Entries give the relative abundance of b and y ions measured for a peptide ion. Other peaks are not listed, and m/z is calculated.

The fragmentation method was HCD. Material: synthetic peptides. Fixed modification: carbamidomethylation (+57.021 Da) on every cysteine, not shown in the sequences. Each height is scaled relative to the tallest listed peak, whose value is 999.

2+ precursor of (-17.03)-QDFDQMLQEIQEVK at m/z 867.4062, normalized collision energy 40
147.113 559 <y1>,
227.066 110 <b2>,
246.181 410 <y2>,
374.135 609 <b3>,
375.224 509 <y3>,
489.162 999 <b4>,
503.282 370 <y4>,
616.366 260 <y5>,
617.220 589 <b5>,
745.409 280 <y6>,
748.261 400 <b6>,
873.468 190 <y7>,
986.552 260 <y8>,
1117.592 110 <y9>

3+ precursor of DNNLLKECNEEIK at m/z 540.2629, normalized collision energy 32
147.113 379 <y1>,
230.077 681 <b2>,
260.197 500 <y2>,
344.120 318 <b3>,
389.239 76 <y3>,
518.282 166 <y4>,
525.250 999 <y8 2+>,
581.792 954 <y9 2+>,
632.325 182 <y5>,
638.334 318 <y10 2+>,
695.356 424 <y11 2+>,
792.356 303 <y6>,
921.398 741 <y7>,
1049.493 303 <y8>

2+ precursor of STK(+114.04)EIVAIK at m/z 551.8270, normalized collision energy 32
147.113 999 <y1>,
189.087 270 <b2>,
260.197 380 <y2>,
331.234 549 <y3>,
430.302 360 <y4>,
431.225 180 <b3>,
457.787 430 <y7 2+>,
508.311 330 <y8 2+>,
543.386 310 <y5>,
560.267 130 <b4>,
672.429 949 <y6>,
772.420 150 <b6>,
843.457 340 <b7>,
914.567 669 <y7>,
956.541 100 <b8>